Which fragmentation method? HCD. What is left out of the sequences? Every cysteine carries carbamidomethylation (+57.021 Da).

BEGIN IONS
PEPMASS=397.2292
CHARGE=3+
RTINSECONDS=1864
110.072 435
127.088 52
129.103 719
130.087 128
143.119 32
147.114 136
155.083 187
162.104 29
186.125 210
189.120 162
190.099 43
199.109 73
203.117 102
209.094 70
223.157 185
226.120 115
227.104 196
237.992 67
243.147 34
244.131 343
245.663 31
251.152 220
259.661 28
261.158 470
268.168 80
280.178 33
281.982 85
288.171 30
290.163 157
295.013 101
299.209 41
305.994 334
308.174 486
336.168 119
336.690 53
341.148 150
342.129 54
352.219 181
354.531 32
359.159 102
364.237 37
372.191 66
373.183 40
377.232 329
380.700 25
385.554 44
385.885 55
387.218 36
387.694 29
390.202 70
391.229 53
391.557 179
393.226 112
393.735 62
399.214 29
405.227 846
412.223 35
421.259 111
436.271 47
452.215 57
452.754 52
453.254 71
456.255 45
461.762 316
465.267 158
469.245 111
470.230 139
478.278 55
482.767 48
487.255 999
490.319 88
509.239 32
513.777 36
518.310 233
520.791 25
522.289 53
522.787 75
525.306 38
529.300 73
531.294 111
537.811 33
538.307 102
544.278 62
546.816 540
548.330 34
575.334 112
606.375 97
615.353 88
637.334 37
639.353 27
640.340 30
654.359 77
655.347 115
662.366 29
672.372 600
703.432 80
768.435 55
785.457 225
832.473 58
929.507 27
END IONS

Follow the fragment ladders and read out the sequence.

A precursor at m/z 397.2292 with charge 3+ means a neutral mass of 1188.666 Da.

y ions: C-terminus first, starting mass water plus a proton (19.018):
y1 147.114: +128.096 = K
y2 261.158: +114.044 = N
y3 390.202: +129.044 = E
y4 487.255: +97.053 = P
y5 615.353: +128.098 = K
y6 672.372: +57.019 = G
y7 785.457: +113.085 = L/I
End of the y ladder to MH+: 404.22 = residues left unassigned

For the b series, read from the N-terminus and start from a proton (1.007):
b2 155.083: +154.076 = a gap consistent with G + P
b3 268.168: +113.085 = L/I
b4 405.227: +137.059 = H
b5 518.310: +113.083 = L/I
b6 575.334: +57.024 = G
b7 703.432: +128.098 = K

The steps fix (154.076 Da)LHLGKPENK, where a mass stands for residues that they leave open. L = Leu or Ile.

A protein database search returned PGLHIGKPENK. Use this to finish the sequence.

154.076: PG, 154.074 by calculation
Its calculated mass is 1188.662 Da, and the precursor gives 1188.666.

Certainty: secure, 99%
Annotation: {"imm. H": 110.072, "a2": 127.088, "y1-H2O": 129.103, "y1-NH3": 130.087, "y1": 147.114, "b2": 155.083, "int(GK)": 186.125, "int(PE-CO)": 199.109, "b4(2+)": 203.117, "int(PE-H2O)": 209.094, "int(LH-CO)": 223.157, "int(PE)": 227.104, "y2-H2O": 243.147, "y4(2+)": 244.131, "int(LH)": 251.152, "b5(2+)": 259.661, "y2": 261.158, "b3": 268.168, "b6(2+)": 288.171, "int(IGK)": 299.209, "int(GLH)": 308.174, "y6(2+)": 336.690, "int(PEN)": 341.148, "b7(2+)": 352.219, "int(LHI)": 364.237, "y3-H2O": 372.191, "a4": 377.232, "b4-H2O": 387.218, "y3": 390.202, "p-H2O(3+)": 391.229, "p-NH3(3+)": 391.557, "b4": 405.227, "int(GKPE)": 412.223, "int(GLHI)": 421.259, "int(HIGK)": 436.271, "y8-H2O(2+)": 452.754, "y8(2+)": 461.762, "b9(2+)": 465.267, "y4-H2O": 469.245, "y4-NH3": 470.230, "y4": 487.255, "a5": 490.319, "b10-NH3(2+)": 513.777, "b5": 518.310, "b10(2+)": 522.289, "y10-H2O(2+)": 537.811, "y10-NH3(2+)": 538.307, "y10(2+)": 546.816, "b6": 575.334, "y5": 615.353, "y6-H2O": 654.359, "y6-NH3": 655.347, "y6": 672.372, "b7": 703.432, "y7-NH3": 768.435, "y7": 785.457}